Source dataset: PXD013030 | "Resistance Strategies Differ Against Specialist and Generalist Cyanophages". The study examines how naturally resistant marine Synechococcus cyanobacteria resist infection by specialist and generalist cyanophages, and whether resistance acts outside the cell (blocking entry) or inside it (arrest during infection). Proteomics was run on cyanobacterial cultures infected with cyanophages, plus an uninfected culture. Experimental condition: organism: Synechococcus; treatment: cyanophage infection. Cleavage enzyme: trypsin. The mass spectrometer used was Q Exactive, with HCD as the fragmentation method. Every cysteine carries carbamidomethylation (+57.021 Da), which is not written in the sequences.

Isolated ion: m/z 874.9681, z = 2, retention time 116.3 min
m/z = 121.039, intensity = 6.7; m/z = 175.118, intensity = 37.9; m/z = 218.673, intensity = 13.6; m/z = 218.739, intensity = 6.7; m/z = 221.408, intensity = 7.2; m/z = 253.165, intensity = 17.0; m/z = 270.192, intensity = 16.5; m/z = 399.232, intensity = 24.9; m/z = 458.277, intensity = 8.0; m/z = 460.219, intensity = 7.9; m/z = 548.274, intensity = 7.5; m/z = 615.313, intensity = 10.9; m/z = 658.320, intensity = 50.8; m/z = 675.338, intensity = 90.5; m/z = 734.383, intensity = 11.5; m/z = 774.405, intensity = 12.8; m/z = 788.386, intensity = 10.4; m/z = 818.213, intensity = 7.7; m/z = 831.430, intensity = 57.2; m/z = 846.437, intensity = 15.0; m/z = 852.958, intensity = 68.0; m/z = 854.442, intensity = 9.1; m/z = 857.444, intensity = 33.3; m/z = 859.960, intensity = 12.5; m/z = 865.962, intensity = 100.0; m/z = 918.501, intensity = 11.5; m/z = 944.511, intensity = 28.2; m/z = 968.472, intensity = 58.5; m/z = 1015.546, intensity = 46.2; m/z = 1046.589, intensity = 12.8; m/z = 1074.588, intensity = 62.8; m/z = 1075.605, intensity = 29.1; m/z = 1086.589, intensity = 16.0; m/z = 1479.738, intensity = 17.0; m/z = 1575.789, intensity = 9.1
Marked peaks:
175.118 → y1+ +R
675.338 → y7+
774.405 → y8+ +V
831.430 → y9+ +G
944.511 → y10+ +L
1015.546 → y11+ +A
1086.589 → y12+ +A
1479.738 → y15+ +ETY
270.192 → b2+ +LR
399.232 → b3+ +E
734.383 → b6+ +TYA
918.501 → b8+ +AL
1074.588 → b10+ +GV
460.219 → y5-NH3+
658.320 → y7-NH3+
253.165 → b2-NH3+
788.386 → b7-NH3+
1046.589 → a10+
865.962 → p-H2O++
Candidate: LRETYAALGVPTGSASR, 0.99
Formula: C75H125N23O25
Monoisotopic mass: 1747.9217 Da
Error: -0.0 ppm
Bonds covered: 9 of 16
Neutral mass: 1747.922 Da
Termini: one end was not made by the enzyme
Residues the ladder does not order: L1-R2, T4-Y5, P11-S16